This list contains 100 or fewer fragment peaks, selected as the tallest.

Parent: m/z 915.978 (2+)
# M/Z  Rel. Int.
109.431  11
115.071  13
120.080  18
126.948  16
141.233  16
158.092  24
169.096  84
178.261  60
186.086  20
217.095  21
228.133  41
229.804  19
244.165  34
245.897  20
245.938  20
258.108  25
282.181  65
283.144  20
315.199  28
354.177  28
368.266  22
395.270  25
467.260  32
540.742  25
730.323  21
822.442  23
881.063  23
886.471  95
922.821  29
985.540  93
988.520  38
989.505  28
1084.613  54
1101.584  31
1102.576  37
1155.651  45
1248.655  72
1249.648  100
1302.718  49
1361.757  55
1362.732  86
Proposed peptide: NLDWFAVVGILQENGR - 0.90
Modifications: none
Calculated mass: 1829.9424 Da
Explained intensity: 28%
Bonds covered: 6 of 15
Order taken from the database: N1-L2, D3-W4, G9-R16
Assignments: 120.080 Imm-F, 158.092 y1-NH3, 228.133 b2, 730.323 b6-NH3, 886.471 y8, 985.540 y9, 1084.613 y10, 1155.651 y11, 1302.718 y12

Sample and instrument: enzyme=trypsin. The method of fragmentation was HCD.